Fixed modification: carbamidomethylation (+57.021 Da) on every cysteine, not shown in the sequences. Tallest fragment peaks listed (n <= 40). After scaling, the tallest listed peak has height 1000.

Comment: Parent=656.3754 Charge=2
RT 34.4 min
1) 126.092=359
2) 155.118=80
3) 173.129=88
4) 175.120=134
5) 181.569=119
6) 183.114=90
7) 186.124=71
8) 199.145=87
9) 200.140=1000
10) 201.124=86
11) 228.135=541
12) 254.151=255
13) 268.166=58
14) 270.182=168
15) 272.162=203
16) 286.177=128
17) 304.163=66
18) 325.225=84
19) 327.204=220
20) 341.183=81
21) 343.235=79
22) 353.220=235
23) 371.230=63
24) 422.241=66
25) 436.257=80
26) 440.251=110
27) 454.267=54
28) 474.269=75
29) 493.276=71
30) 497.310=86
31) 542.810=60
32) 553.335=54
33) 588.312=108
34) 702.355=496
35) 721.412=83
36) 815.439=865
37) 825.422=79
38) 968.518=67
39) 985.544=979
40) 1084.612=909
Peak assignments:
175.120: y1 +R
304.163: y2 +E
474.269: y3 +K[Acetyl]
588.312: y4 +N
702.355: y5 +N
815.439: y6 +L
985.544: y7 +K[Acetyl]
493.276: y7++
1084.612: y8 +V
542.810: y8++
228.135: b2 +NI
327.204: b3 +V
497.310: b4 +K[Acetyl]
968.518: y7-NH3
200.140: a2
270.182: int(VK[Acetyl])
126.092: imm K(ac)-NH3
Proposed peptide: NIVK[Acetyl]LNNK[Acetyl]ER (confidence 0.90)
Modified residues: acetylation on K4 and acetylation on K8
Formula: C56H98N18O18
Monoisotopic mass: 1310.7306 Da
Precursor error: +4.3 ppm
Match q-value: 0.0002
Protein: Transcription initiation factor IIF subunit beta (TFG2, P41896)
Location: 242-251
Taxon: Saccharomyces cerevisiae
Precursor neutral mass: 1310.736 Da

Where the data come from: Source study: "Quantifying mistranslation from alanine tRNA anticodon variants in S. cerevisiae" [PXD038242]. The sample originates from Saccharomyces cerevisiae. Recorded for this sample: material: cells; medium: medium lacking leucine and uracil. Digest: trypsin. Data were collected with HCD fragmentation on Orbitrap Eclipse.